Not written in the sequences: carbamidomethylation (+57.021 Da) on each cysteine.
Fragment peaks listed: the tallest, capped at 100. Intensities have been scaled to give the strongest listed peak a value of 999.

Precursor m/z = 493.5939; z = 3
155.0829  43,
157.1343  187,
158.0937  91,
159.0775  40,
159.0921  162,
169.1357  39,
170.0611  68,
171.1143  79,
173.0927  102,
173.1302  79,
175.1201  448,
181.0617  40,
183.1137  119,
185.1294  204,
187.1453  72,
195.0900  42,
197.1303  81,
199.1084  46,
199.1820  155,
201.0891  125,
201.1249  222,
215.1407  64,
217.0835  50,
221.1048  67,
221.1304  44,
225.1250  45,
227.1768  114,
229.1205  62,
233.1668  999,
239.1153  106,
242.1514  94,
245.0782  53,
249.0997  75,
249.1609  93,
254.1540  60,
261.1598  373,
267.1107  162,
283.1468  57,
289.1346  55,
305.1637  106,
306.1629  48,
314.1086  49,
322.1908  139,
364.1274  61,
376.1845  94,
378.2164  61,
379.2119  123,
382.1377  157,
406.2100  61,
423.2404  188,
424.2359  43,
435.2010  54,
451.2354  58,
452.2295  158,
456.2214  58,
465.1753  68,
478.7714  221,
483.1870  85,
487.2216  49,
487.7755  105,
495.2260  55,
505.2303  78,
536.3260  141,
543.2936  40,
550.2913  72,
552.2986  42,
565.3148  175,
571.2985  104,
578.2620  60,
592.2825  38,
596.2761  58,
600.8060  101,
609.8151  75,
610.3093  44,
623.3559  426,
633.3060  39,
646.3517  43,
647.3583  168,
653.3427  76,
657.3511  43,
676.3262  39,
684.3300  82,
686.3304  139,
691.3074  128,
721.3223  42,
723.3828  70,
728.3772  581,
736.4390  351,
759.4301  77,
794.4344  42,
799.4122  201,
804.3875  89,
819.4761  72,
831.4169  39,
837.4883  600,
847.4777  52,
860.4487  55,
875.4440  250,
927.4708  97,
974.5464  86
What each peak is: 175.1201: y1 | 322.1908: y2 | 423.2404: y3 | 536.3260: y4 | 623.3559: y5 | 736.4390: y6 | 837.4883: y7 | 974.5464: y8 | 487.7755: y8(2+) | 552.2986: y9(2+) | 609.8151: y10(2+) | 261.1598: b2 | 376.1845: b3 | 505.2303: b4 | 158.0937: y1-NH3 | 305.1637: y2-NH3 | 406.2100: y3-NH3 | 819.4761: y7-H2O | 478.7714: y8-H2O(2+) | 543.2936: y9-H2O(2+) | 600.8060: y10-H2O(2+) | 657.3511: y11-H2O(2+) | 487.2216: b4-H2O | 233.1668: a2 | 173.1302: int LS-CO | 183.1137: int LS-H2O | 187.1453: int TL-CO | 197.1303: int TL-H2O | 201.1249: int LS | 215.1407: int TL | 217.0835: int DE-CO | 221.1048: int HT-H2O | 229.1205: int ID | 239.1153: int HT | 245.0782: int DE | 249.0997: int EH-H2O | 267.1107: int EH | 364.1274: int DEH-H2O | 382.1377: int DEH | 483.1870: int DEHT | 495.2260: int IDEH
Best hit: FIDEHTLSITFR [0.99]
Modifications: none
Chemical formula: C68H103N17O20
Calculated monoisotopic mass: 1477.7565 Da
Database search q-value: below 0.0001
Protein's organism: Bombyx mori
Measured neutral mass: 1477.760 Da

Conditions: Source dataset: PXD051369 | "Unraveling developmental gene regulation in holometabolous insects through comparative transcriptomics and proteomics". The origin of the sample is Bombyx mori. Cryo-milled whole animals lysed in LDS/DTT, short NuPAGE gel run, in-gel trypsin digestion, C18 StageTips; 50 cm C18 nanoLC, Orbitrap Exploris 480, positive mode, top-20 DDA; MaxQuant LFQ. Proteins were subjected to digestion with trypsin. MS2 spectra: HCD, acquired on Orbitrap Exploris 480.